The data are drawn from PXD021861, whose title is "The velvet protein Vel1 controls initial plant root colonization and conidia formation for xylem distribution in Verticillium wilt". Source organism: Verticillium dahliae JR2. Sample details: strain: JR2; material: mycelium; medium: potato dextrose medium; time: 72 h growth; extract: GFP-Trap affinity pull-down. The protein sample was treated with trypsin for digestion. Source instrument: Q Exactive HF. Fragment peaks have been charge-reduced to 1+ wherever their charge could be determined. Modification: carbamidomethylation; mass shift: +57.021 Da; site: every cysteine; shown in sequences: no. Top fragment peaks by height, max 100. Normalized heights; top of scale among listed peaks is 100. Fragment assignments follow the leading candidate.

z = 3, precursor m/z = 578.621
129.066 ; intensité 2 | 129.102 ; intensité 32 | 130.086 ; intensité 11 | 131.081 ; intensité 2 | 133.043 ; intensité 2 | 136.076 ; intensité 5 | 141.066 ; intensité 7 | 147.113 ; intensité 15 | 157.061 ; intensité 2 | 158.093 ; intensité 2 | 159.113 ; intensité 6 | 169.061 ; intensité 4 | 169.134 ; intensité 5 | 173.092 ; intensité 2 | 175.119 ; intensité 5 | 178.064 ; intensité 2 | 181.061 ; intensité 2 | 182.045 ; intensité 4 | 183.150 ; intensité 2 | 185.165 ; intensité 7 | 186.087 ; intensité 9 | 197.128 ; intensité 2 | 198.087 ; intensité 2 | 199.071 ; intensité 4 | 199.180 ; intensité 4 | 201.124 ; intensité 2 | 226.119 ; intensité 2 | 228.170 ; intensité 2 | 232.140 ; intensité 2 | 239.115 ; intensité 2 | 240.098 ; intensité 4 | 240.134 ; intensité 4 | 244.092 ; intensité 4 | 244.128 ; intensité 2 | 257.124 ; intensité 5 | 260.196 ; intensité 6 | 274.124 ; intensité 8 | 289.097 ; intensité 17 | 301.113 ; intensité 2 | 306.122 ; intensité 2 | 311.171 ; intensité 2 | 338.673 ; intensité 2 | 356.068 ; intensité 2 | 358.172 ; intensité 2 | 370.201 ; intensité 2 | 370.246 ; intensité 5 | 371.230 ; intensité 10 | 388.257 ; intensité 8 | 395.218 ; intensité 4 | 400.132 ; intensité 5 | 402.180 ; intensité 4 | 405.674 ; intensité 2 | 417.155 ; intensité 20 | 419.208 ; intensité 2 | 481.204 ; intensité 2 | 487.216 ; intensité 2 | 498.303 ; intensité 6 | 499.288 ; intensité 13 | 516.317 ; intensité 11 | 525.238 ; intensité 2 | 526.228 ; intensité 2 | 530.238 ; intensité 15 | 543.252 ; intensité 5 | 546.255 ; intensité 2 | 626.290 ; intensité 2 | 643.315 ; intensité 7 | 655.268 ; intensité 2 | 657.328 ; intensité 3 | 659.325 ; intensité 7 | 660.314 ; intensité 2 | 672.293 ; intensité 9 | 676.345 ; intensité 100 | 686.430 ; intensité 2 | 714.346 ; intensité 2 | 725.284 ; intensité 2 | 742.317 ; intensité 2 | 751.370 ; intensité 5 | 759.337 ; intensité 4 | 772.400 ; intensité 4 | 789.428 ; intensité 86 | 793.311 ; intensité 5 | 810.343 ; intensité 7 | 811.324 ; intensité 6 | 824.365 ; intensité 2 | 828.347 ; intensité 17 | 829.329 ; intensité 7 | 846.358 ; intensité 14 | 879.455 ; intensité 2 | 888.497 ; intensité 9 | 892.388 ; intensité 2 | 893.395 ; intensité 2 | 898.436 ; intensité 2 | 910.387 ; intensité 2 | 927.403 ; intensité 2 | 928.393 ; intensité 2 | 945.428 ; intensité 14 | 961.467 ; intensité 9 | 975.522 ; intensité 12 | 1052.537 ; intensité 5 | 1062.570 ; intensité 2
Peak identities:
147.113 y1 +K
260.196 y2 +L
388.257 y3 +Q
516.317 y4 +Q
676.345 y5 +C
338.673 y5²⁺
789.428 y6 +I
395.218 y6²⁺
888.497 y7 +V
975.522 y8 +S
1062.570 y9 +S
186.087 b2 +AN
301.113 b3 +D
543.252 b5 +KN
672.293 b6 +E
759.337 b7 +S
846.358 b8 +S
945.428 b9 +V
129.102 y1-H2O
130.086 y1-NH3
370.246 y3-H2O
371.230 y3-NH3
498.303 y4-H2O
499.288 y4-NH3
659.325 y5-NH3
772.400 y6-NH3
169.061 b2-NH3
525.238 b5-H2O
526.228 b5-NH3
655.268 b6-NH3
828.347 b8-H2O
829.329 b8-NH3
928.393 b9-NH3
158.093 a2
244.092 internal NE
244.128 internal DK
257.124 internal QQ
274.124 internal IC
289.097 internal CQ
358.172 internal NDK
402.180 internal ICQ
417.155 internal CQQ
487.216 internal DKNE
530.238 internal ICQQ
133.043 imm C(cam)
First choice: ANDKNESSVICQQLK
Chance of being right: 99%
Not ruled out: none found
Modifications: only the fixed ones
Intensity explained: 75%
Bond coverage: 12 of 14
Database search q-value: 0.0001
Residues the ladder does not order: A1-N2, K4-N5